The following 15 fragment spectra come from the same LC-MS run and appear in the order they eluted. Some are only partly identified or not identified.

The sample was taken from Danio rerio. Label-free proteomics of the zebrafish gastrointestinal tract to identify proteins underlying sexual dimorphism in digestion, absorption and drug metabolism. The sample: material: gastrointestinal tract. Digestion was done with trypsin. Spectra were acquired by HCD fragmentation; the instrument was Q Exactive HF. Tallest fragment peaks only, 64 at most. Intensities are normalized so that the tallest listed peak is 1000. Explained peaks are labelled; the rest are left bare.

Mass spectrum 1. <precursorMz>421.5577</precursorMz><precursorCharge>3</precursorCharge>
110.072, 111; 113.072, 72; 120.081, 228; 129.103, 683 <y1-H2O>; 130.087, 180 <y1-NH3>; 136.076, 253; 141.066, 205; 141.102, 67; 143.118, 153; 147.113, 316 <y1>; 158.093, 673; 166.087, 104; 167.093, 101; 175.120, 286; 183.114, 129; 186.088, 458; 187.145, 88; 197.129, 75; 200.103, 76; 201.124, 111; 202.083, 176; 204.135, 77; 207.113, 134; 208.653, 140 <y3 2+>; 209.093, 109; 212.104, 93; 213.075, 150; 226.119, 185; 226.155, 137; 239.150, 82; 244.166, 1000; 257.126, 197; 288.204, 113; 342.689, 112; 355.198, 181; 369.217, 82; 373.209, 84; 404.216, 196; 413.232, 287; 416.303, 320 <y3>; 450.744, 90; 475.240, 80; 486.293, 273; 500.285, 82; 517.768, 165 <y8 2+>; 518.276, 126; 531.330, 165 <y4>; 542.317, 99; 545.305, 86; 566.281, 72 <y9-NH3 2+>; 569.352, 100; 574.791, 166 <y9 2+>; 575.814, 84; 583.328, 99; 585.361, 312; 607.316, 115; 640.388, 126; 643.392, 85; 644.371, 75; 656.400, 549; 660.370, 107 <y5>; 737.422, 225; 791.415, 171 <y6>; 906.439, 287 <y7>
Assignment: LNKDMEDLRK via the M+1 peak
Estimated probability: 99%
PTMs: none
Calculated monoisotopic mass: 1260.6496 Da
Explained intensity: 23%
Cleavages seen: 8 of 9
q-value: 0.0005
From protein: Apolipoprotein A-Ib (apoa1b, A0A0R4IKF0)

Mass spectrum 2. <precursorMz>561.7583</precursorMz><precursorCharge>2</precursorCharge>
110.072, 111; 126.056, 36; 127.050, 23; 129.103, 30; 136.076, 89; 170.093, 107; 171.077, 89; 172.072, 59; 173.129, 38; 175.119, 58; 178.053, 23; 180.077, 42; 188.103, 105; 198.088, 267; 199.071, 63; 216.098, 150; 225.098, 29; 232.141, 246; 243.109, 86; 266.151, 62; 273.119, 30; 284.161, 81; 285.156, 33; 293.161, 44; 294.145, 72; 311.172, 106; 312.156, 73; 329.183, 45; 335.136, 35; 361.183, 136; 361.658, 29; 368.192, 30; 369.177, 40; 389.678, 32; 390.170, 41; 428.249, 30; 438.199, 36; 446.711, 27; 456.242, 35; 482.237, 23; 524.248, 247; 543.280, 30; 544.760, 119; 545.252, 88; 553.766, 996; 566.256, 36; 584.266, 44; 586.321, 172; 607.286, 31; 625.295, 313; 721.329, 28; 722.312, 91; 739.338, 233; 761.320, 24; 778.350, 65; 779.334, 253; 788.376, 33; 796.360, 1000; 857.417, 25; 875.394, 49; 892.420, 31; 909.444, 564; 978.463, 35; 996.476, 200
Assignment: unknown

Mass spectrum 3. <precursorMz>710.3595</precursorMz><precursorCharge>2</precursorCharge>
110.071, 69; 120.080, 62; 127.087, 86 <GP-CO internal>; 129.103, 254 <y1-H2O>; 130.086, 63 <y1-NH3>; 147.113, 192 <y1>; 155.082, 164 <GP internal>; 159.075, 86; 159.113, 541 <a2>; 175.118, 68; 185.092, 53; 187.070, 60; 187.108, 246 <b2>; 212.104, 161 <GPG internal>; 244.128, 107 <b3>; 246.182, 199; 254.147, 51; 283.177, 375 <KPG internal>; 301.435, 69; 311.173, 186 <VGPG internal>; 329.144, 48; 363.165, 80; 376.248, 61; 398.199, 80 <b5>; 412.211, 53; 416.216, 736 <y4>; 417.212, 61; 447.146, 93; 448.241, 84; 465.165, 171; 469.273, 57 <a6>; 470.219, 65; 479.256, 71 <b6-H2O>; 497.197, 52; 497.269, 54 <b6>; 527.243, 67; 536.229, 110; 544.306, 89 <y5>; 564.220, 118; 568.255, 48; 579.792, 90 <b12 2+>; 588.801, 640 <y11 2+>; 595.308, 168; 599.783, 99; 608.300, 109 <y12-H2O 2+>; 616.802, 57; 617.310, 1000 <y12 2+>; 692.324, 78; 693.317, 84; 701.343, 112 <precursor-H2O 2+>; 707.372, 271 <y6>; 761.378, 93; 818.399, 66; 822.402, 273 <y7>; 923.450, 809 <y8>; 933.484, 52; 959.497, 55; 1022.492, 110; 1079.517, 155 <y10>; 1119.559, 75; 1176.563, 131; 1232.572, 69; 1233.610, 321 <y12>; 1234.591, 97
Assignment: SVGPGVTDYKPGDK
Estimated probability: 99%
PTMs: none
Calculated monoisotopic mass: 1418.7042 Da
Explained intensity: 70%
Cleavages seen: 11 of 13
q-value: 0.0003
From protein: Alcohol dehydrogenase 8a (adh8a, Q6P0S5)

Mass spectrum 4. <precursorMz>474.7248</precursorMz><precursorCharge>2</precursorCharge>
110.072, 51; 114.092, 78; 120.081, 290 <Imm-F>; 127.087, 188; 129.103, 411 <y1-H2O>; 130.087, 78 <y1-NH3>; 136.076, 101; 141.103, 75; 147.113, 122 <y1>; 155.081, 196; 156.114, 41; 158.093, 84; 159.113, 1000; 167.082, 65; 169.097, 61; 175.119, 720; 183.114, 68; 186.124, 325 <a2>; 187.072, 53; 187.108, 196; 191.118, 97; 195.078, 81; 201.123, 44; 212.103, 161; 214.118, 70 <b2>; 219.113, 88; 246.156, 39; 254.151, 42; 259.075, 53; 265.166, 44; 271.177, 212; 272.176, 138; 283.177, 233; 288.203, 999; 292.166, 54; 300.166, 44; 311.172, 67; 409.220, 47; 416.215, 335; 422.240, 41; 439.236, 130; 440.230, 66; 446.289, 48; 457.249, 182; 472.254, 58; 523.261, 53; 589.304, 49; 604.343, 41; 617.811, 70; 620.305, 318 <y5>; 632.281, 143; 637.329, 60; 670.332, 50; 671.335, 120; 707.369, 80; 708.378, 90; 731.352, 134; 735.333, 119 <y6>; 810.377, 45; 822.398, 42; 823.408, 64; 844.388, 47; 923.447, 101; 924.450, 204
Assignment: NVDPDNFK
Estimated probability: 70%

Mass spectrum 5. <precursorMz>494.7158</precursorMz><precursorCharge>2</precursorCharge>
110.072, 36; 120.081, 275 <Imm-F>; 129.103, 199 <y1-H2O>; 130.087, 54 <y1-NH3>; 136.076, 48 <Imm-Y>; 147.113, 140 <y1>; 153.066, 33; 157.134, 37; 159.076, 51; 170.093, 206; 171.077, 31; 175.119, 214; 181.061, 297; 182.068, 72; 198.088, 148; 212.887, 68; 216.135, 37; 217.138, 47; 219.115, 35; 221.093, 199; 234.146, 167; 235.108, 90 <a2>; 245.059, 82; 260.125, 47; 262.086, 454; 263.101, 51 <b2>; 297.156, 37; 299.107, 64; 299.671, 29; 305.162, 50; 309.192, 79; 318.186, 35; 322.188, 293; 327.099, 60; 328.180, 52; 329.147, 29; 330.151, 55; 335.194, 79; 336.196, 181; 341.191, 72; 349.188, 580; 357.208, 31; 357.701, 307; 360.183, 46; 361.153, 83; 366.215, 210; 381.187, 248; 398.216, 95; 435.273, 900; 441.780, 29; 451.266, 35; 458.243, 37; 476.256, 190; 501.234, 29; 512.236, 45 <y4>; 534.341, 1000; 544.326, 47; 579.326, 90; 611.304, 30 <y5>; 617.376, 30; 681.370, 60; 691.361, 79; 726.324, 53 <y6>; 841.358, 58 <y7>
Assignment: FDDVSYDK
Estimated probability: 90%
PTMs: none
Calculated monoisotopic mass: 987.4185 Da
Explained intensity: 12%
Cleavages seen: 5 of 7
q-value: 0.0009
From protein: Aminopeptidase (erap1b, A0A8M1PE71)

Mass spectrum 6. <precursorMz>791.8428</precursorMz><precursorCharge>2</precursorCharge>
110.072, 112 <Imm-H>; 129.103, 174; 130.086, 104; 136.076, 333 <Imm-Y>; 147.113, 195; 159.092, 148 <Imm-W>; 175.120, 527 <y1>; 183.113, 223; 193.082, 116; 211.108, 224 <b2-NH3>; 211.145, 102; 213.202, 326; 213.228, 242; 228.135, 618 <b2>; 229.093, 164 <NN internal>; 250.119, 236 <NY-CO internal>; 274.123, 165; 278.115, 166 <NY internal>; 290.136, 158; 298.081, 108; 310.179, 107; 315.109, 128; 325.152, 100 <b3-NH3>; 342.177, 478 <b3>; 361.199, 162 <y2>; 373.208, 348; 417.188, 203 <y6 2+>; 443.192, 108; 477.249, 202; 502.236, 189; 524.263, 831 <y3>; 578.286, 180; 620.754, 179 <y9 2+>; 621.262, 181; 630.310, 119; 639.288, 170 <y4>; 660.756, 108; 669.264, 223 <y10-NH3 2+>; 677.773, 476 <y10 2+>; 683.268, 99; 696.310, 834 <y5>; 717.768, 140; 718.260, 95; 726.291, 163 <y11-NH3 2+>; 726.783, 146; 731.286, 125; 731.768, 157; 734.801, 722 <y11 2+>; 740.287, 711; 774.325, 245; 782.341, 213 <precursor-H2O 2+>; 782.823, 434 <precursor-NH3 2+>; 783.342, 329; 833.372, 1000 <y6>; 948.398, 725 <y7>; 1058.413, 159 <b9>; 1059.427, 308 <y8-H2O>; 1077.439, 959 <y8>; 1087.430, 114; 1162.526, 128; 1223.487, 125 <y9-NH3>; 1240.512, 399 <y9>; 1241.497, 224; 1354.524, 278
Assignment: LNNYEDHGDYWR via the M+1 peak
Estimated probability: 99%
PTMs: none
Calculated monoisotopic mass: 1580.6644 Da
Explained intensity: 64%
Cleavages seen: 11 of 11
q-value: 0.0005
From protein: Angiotensin-converting enzyme (ace2, E7F9E5)

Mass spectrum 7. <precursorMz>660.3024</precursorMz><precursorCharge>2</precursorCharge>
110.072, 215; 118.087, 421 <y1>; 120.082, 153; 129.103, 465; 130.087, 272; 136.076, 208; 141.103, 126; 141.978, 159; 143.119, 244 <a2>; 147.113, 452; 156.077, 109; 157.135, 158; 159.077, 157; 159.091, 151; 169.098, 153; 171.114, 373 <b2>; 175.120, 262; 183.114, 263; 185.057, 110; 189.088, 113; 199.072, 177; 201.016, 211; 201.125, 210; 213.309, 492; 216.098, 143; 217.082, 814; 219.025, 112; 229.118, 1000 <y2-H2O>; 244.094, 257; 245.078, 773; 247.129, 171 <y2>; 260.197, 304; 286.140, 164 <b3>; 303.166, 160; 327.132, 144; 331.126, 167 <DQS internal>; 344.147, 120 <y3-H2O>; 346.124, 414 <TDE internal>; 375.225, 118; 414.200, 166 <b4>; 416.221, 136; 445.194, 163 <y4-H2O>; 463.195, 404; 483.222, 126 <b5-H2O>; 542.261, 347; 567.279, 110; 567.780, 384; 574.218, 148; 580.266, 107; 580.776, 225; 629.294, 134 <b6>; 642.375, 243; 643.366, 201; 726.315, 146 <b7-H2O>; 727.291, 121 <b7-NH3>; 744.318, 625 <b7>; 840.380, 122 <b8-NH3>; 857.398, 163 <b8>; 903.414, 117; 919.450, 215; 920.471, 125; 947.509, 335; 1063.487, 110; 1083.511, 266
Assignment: VADQSQDITDEV
Estimated probability: 99%
PTMs: none
Calculated monoisotopic mass: 1318.5889 Da
Explained intensity: 31%
Cleavages seen: 8 of 11
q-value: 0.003
From protein: Transmembrane 4 L six family member 4 (tm4sf4, Q6DBQ4)

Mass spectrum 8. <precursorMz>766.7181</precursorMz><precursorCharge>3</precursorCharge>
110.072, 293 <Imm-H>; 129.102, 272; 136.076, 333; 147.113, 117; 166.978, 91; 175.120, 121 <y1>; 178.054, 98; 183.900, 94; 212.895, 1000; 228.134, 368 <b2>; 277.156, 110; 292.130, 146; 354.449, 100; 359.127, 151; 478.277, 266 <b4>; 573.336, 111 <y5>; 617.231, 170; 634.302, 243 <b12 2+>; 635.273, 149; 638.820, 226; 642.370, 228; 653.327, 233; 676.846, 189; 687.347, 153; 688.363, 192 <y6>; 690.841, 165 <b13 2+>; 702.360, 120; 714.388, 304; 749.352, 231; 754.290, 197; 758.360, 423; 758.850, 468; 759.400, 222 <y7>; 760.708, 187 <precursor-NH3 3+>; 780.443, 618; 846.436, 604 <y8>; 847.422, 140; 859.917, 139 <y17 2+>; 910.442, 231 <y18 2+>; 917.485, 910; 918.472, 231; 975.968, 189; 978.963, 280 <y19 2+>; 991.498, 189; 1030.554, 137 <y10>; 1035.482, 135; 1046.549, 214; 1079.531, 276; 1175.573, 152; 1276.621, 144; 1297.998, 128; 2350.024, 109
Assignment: VQIHTGSDGKDELASADVELGR via the M+1 peak
Estimated probability: 99%
PTMs: none
Calculated monoisotopic mass: 2296.1295 Da
Explained intensity: 28%
Cleavages seen: 11 of 21
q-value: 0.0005
From protein: Alpha-1,3-mannosyl-glycoprotein 4-beta-N-acetylglucosaminyltransferase C (mgat4c, Q5U3T0)

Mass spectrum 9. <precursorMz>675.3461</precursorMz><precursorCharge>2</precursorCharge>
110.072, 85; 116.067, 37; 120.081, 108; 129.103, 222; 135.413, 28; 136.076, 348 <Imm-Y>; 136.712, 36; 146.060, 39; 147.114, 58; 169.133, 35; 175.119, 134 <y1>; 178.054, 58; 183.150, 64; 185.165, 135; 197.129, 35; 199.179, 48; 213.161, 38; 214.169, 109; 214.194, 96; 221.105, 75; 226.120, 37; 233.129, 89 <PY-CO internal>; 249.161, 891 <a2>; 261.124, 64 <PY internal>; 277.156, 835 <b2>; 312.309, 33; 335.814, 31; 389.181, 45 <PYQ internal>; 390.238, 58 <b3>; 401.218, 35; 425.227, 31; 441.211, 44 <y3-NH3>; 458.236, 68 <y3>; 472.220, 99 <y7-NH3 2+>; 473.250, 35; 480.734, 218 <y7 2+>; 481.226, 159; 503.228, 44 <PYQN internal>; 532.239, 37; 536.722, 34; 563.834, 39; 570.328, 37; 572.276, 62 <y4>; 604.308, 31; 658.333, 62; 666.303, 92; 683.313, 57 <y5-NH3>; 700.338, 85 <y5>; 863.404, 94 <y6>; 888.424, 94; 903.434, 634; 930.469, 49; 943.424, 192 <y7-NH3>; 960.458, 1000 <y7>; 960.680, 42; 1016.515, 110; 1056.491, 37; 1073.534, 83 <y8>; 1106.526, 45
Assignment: YIIPYQNPE(+57.02)R
Estimated probability: 75%

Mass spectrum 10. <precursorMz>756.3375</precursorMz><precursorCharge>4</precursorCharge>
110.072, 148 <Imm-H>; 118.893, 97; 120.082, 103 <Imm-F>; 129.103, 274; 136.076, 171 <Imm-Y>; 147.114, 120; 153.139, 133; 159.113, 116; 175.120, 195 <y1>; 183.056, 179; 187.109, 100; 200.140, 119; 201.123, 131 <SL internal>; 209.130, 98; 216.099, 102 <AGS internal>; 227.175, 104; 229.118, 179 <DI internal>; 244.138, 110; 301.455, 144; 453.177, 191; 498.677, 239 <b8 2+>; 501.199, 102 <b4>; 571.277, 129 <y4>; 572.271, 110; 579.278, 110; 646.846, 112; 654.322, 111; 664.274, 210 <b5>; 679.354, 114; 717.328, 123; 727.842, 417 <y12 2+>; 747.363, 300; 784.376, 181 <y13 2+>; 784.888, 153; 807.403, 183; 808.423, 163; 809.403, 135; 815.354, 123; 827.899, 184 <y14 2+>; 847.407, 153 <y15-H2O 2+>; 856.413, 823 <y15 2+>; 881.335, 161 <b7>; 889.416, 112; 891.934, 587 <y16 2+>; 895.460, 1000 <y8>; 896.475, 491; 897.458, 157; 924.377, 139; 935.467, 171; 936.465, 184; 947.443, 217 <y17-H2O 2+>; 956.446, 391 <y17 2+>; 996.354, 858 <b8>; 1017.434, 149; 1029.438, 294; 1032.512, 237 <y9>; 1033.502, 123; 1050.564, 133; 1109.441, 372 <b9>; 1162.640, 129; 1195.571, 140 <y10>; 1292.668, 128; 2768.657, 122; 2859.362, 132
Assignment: FHTDYGC(+57.02)DIEAGSLC(+57.02)VYHPGAVHC(+57.02)VR via the M+2 peak
Estimated probability: 99%
PTMs: carbamidomethylation on C7, carbamidomethylation on C15 and carbamidomethylation on C24
Calculated monoisotopic mass: 3019.3164 Da
Explained intensity: 55%
Cleavages seen: 15 of 25
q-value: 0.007
From protein: Sushi domain-containing protein 2 isoform X1 (susd2, A0AC58JNN6)

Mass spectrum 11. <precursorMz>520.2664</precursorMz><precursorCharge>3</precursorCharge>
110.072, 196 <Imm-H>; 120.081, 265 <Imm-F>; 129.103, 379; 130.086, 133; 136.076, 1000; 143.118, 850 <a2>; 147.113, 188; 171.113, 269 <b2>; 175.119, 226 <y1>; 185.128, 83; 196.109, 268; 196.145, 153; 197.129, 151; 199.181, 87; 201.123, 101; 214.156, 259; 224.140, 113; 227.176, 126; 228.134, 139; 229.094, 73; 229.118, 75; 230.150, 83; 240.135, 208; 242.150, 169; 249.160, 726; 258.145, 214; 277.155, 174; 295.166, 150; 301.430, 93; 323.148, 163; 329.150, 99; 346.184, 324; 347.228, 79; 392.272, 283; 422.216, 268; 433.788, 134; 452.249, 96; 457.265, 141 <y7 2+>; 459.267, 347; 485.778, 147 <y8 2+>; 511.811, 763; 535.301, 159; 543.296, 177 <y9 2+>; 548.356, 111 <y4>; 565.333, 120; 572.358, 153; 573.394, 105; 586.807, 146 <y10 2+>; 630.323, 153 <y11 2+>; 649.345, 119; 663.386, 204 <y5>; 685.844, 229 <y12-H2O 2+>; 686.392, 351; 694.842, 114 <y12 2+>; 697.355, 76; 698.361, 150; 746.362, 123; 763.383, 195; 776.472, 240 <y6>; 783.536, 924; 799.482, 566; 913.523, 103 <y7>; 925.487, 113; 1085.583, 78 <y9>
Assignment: AVESSN(+0.98)GHLDLFLR
Estimated probability: 99%
PTMs: deamidation on N6
Calculated monoisotopic mass: 1557.7787 Da
Explained intensity: 25%
Cleavages seen: 10 of 13
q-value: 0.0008

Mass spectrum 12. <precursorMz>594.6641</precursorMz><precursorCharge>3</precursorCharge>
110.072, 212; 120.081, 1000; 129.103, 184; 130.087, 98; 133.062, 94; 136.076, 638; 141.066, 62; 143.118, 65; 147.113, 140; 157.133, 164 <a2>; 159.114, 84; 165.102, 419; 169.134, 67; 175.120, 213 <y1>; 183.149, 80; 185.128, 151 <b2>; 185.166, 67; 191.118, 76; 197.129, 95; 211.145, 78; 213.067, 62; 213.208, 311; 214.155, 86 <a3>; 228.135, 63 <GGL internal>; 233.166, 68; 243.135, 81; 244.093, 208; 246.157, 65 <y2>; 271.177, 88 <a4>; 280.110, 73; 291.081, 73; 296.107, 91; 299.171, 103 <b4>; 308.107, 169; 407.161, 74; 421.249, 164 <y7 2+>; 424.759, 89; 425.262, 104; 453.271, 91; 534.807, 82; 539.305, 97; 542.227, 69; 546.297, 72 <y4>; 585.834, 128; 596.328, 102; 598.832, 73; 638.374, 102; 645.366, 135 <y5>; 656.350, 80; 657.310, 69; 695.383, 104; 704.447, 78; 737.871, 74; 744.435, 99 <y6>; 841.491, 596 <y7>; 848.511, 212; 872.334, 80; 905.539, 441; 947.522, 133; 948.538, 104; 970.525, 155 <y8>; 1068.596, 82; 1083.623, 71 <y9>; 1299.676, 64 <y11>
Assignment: IAGGLASELEPVVD(+57.02)KAR
Estimated probability: 35%
Other candidates: IAGGLASELEPVVDK(+57.02)AR, probability 35%
The doubt is over which residue is modified.

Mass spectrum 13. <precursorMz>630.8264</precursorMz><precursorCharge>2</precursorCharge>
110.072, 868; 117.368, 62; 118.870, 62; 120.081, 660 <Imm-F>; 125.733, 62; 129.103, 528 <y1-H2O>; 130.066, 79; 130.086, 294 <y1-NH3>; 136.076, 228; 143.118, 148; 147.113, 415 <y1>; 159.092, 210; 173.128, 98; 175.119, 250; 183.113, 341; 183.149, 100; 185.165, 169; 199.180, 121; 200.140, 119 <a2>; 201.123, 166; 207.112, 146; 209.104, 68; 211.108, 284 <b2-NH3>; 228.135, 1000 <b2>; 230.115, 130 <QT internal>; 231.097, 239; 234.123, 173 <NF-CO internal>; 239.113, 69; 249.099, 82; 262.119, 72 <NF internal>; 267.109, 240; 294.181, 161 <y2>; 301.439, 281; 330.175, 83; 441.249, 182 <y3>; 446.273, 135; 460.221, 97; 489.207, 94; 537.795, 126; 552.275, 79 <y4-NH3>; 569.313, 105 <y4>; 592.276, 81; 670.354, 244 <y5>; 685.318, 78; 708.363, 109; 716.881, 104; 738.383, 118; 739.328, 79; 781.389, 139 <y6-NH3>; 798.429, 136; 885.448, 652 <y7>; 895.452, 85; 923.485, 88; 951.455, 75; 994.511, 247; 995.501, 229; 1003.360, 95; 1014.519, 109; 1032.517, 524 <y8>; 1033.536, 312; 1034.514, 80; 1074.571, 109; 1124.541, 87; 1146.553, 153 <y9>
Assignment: LNFSQTQFFK via the M+1 peak
Estimated probability: 99%
PTMs: none
Calculated monoisotopic mass: 1258.6346 Da
Explained intensity: 46%
Cleavages seen: 8 of 9
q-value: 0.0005
From protein: FAST kinase domain-containing protein 4 (tbrg4, E7F3K7)

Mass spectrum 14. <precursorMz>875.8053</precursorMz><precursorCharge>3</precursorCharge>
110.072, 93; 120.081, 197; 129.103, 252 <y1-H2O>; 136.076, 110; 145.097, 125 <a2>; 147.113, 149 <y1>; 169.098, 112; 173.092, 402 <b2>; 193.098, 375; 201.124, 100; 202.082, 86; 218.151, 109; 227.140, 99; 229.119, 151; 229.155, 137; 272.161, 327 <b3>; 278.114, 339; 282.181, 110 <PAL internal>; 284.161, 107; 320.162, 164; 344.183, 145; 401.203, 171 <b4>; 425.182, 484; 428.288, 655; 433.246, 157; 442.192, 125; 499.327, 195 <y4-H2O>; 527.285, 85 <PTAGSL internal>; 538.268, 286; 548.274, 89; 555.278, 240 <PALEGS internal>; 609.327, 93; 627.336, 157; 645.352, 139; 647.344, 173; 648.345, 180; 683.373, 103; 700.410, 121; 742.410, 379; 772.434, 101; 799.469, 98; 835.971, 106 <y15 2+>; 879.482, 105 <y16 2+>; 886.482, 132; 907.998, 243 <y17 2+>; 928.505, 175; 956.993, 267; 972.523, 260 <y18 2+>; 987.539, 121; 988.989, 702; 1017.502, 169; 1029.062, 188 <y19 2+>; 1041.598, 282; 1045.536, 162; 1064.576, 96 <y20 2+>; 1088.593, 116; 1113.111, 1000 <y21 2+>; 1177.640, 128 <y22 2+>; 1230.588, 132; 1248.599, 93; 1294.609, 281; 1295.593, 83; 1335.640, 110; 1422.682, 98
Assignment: TAVEPALEGSPTAGSLKD(+57.02)VVEELKK
Estimated probability: 10%
Other candidates: TAVEPALEGSPTAGSLK(+57.02)DVVEELKK, probability 10%; TAVEPALEGSPTAGSLKDVVE(+57.02)ELKK, probability 10%; TAVEPALEGSPTAGSLKDVVEELK(+57.02)K, probability 5%
The doubt is over which residue is modified.

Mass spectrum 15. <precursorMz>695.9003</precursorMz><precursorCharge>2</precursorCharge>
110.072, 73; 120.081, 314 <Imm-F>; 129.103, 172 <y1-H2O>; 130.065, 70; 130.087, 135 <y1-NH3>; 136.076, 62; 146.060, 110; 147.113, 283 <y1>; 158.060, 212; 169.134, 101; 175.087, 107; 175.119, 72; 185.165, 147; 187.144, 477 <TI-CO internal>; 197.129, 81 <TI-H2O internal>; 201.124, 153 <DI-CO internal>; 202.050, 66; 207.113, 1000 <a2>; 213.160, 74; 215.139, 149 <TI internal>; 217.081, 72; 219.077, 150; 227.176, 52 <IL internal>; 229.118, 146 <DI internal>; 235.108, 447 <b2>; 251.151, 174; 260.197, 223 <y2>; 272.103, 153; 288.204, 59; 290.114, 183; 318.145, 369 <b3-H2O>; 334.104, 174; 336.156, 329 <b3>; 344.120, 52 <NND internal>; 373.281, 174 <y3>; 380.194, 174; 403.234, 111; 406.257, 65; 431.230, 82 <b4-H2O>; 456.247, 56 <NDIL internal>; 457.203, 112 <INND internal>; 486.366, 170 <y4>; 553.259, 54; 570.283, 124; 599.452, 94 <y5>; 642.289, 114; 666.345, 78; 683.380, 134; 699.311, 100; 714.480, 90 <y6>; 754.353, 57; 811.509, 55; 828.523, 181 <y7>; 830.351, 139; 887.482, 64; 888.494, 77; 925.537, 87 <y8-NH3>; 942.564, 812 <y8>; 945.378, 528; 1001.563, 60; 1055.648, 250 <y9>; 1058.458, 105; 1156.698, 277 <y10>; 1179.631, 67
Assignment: SFTINNDILLIK
Estimated probability: 99%
PTMs: none
Calculated monoisotopic mass: 1389.7868 Da
Explained intensity: 62%
Cleavages seen: 10 of 11
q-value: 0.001
From protein: chymotrypsin (ctrb.1, Q7SX97)